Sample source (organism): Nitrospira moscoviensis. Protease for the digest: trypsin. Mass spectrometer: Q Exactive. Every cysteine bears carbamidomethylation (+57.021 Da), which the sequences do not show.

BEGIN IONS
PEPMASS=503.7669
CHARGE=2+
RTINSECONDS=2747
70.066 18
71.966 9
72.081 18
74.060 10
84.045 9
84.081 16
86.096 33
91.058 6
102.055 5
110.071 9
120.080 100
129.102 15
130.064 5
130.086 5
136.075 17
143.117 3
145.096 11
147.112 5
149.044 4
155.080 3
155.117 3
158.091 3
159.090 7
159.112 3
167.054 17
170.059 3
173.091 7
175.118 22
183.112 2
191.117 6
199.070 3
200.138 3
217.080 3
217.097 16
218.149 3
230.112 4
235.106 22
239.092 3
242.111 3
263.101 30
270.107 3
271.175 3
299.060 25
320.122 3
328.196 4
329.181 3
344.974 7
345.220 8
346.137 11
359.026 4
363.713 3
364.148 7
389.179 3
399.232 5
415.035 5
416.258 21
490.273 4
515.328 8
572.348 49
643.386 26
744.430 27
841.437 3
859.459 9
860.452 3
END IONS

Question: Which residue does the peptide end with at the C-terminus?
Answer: R (arginine).

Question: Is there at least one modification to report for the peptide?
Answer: No, none to report.

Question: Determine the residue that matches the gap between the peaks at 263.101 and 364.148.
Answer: For a gap of 101.047, the match is threonine (T), with residue mass 101.048.

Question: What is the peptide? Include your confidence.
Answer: {"FDTAGVAGLR": "99%"}

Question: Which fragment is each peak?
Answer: 175.12 (y1), 345.22 (y3), 416.26 (y4), 515.33 (y5), 572.35 (y6), 643.39 (y7), 744.43 (y8), 859.46 (y9), 263.10 (b2), 364.15 (b3), 158.09 (y1-NH3), 271.18 (y2-NH3), 328.20 (y3-NH3), 399.23 (y4-NH3), 363.71 (y8-H2O++), 346.14 (b3-H2O), 235.11 (a2), 145.10 (internal TA-CO), 155.08 (internal TA-H2O), 173.09 (internal TA), 199.07 (internal DT-H2O), 217.08 (internal DT), 230.11 (internal TAG), 329.18 (internal TAGV), 72.08 (imm V), 74.06 (imm T), 86.10 (imm L/I), 120.08 (imm F)